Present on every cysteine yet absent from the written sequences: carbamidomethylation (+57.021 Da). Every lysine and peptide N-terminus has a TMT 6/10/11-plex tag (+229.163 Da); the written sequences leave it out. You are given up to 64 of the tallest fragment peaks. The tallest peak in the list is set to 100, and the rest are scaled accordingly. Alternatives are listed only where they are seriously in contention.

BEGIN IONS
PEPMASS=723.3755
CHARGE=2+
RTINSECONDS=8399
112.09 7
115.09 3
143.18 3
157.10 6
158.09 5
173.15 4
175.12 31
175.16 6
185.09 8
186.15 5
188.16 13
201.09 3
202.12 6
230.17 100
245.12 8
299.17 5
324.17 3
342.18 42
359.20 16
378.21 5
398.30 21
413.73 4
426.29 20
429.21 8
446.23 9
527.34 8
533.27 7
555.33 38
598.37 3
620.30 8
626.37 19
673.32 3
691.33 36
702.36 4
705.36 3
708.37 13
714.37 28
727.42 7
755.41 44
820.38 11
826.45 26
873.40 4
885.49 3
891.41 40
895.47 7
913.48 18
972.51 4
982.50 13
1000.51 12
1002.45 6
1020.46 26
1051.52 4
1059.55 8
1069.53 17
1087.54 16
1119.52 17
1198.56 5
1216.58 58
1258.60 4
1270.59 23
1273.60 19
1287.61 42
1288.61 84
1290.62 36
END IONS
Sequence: PVEAEASSSPSR
Probability correct: 99%
Not ruled out: none in contention
Chemical formula: C57[13C]4H101N16[15N]O23
Calculated mass: 1444.7361 Da
Mass error: +0.3 ppm
Matched intensity: 67%
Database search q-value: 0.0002
Source protein: Leucine-rich repeat-containing protein 51 (CHLRE_03g174250v5, A8IE76)
Position in protein: 2-13
Species: Chlamydomonas reinhardtii
Observed mass: 1444.736 Da
Order not shown by the fragments: P10-S11
Fragment matches:
- 175.12: y1
- 359.20: y3
- 446.23: y4
- 533.27: y5
- 620.30: y6
- 691.33: y7
- 820.38: y8
- 891.41: y9
- 1020.46: y10
- 1119.52: y11
- 426.29: b2
- 555.33: b3
- 626.37: b4
- 755.41: b5
- 826.45: b6
- 913.48: b7
- 1000.51: b8
- 1087.54: b9
- 158.09: y1-NH3
- 245.12: y2-NH3
- 342.18: y3-NH3
- 429.21: y4-NH3
- 673.32: y7-H2O
- 873.40: y9-H2O
- 1002.45: y10-H2O
- 895.47: b7-H2O
- 982.50: b8-H2O
- 1069.53: b9-H2O
- 398.30: a2
- 527.34: a3
- 598.37: a4
- 727.42: a5
- 885.49: a7
- 972.51: a8
- 1059.55: a9
- 714.37: precursor-H2O++
- 157.10: SP-CO internal
- 185.09: SP internal
- 201.09: EA internal
- 112.09: immonium R-NH3
- 230.17: tag ion

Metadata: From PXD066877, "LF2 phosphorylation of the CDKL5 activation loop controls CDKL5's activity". organism=Chlamydomonas reinhardtii. Proteolysis was carried out with trypsin. Ions fragmented via HCD.